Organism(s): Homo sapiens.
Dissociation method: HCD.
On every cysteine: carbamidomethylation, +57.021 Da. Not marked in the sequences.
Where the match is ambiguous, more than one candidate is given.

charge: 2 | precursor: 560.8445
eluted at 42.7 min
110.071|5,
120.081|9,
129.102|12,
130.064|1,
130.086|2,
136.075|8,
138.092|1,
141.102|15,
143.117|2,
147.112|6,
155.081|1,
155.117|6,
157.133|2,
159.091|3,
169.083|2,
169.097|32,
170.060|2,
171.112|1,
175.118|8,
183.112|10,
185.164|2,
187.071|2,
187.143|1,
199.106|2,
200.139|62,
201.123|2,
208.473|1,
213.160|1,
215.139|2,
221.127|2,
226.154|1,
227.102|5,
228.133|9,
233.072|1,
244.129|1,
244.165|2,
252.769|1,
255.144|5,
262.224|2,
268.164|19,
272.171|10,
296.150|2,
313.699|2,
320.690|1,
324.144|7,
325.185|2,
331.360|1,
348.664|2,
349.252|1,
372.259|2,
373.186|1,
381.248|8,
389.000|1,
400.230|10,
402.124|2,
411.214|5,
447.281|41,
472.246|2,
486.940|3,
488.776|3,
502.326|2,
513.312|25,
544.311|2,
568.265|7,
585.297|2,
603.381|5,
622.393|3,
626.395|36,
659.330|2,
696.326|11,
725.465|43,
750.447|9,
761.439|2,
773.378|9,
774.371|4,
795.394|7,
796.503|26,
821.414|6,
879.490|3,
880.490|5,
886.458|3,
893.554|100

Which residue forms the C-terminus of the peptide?
Arginine (R)

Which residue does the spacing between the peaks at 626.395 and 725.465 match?
A residue mass of 99.068, that of valine (V), matches the observed gap of 99.070.

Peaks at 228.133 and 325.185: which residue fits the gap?
The residue matching the gap of 97.052 is proline (P), residue mass 97.053.

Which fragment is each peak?
175.118 -> y1 +R, 272.171 -> y2 +P, 400.230 -> y3 +Q, 513.312 -> y4 +L, 626.395 -> y5 +L, 313.699 -> y5++, 725.465 -> y6 +V, 796.503 -> y7 +A, 893.554 -> y8 +P, 447.281 -> y8++, 228.133 -> b2 +NL, 325.185 -> b3 +P, 255.144 -> y2-NH3, 200.139 -> a2, 141.102 -> int PA-CO, 143.117 -> int AV-CO, 169.097 -> int PA, 171.112 -> int AV, 185.164 -> int VL-CO, 213.160 -> int VL, 268.164 -> int PAV, 381.248 -> int LPAV, 622.393 -> int PAVLLQ

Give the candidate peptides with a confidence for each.
NLPAVLLQPR [99%]

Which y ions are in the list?
y1, y2, y3, y4, y5, y6, y7 and y8.

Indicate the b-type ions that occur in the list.
b2 and b3.

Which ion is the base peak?
Peak m/z 893.554 -> y8: the last 8 residues (PAVLLQPR), charge 1+.